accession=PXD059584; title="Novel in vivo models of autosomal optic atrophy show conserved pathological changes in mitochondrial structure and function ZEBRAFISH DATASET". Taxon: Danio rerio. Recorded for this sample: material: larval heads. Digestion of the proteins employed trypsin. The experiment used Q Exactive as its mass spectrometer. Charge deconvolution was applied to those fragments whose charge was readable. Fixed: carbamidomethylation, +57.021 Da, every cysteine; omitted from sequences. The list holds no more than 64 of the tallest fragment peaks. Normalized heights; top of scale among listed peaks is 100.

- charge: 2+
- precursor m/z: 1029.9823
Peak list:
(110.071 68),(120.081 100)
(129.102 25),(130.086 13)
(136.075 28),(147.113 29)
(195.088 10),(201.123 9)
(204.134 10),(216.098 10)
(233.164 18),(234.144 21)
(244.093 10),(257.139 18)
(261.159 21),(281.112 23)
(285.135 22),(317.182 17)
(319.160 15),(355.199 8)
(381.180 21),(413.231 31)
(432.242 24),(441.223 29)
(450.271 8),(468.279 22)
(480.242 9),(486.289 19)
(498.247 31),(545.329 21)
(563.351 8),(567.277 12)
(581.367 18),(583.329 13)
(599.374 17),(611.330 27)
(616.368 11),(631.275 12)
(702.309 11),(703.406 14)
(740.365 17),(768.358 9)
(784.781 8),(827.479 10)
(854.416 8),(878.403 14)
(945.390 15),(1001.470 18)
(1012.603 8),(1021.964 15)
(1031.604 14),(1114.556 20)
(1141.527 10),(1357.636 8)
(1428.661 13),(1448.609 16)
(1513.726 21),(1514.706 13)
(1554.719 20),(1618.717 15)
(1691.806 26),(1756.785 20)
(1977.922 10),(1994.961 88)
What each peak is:
mz,ion
147.113,y1
234.144,y2
381.180,y3
631.275,y5
702.309,y6
945.390,y8
1448.609,y12
1618.717,y14
878.403,y15++
441.223,b4
498.247,b5
611.330,b6
740.365,b7
854.416,b8
1001.470,b9
1114.556,b10
1357.636,b12
130.086,y1-NH3
317.182,y3-CH4SO
567.277,y5-CH4SO
1691.806,y15-CH4SO
480.242,b5-H2O
129.102,a2
413.231,a4
195.088,internal HG
216.098,internal EN-CO
233.164,internal FI-CO
244.093,internal EN
257.139,internal FH-CO
261.159,internal FI
285.135,internal FH
110.071,imm(H)
120.081,imm(F)
136.075,imm(Y)
Call: GVFHGIENFINEASYM(ox)SK
Assignment confidence: 99%
Runners-up: none
Molecular formula: C92H135N23O29S | Monoisotopic mass: 2057.9517 Da | Cleavages seen: 13 of 17 | From protein: glutamate dehydrogenase [NAD(P)(+)] (glud1b, Q6P3L9) | Residues: 259-276 | Taxon: Danio rerio | Measured neutral mass: 2057.950 Da